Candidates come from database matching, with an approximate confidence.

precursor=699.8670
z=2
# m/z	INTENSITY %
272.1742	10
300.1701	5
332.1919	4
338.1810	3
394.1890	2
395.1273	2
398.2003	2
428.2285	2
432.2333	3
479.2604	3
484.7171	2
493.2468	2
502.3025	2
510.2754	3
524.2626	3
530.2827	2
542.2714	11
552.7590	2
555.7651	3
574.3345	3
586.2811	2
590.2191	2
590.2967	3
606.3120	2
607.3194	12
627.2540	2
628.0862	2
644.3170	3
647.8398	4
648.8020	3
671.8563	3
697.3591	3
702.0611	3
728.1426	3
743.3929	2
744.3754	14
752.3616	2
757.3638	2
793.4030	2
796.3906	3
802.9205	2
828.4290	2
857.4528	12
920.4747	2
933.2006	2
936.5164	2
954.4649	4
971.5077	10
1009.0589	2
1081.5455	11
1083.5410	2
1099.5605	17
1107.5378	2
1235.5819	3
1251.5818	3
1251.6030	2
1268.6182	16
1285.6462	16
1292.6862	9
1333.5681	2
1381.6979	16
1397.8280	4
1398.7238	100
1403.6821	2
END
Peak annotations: y3 +GQK = 332.1919, y4 +F = 479.2604, y5 +Q = 607.3194, y6 +H = 744.3754, y7 +L = 857.4528, y8 +N = 971.5077, y9 +Q = 1099.5605, y10 +W = 1285.6462, b2 +LW = 300.1701, b3 +Q = 428.2285, b4 +N = 542.2714, b7 +LHQ = 920.4747, y5-NH3 = 590.2967, y10-NH3 = 1268.6182, b4-H2O = 524.2626, b9-NH3 = 1107.5378, b10-NH3 = 1235.5819, a2 = 272.1742, prec = 1398.7238
Likeliest peptide: LWQNLHQFGQK (0.99)
PTMs: none | Formula: C65H95N19O16 | Precursor mass error: -0.7 ppm | Intensity explained: 64% | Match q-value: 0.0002 | Organism: Mus musculus

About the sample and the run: The biological material was derived from Mus musculus. Experimental condition: treatment: proximity-dependent biotinylation of Lima1 interactors; extract: anti-biotin antibody enrichment of biotinylated peptides. The proteins had been digested by trypsin. Instrument used: timsTOF Pro. Fragments with a clear isotope pattern were recalculated as singly charged ions.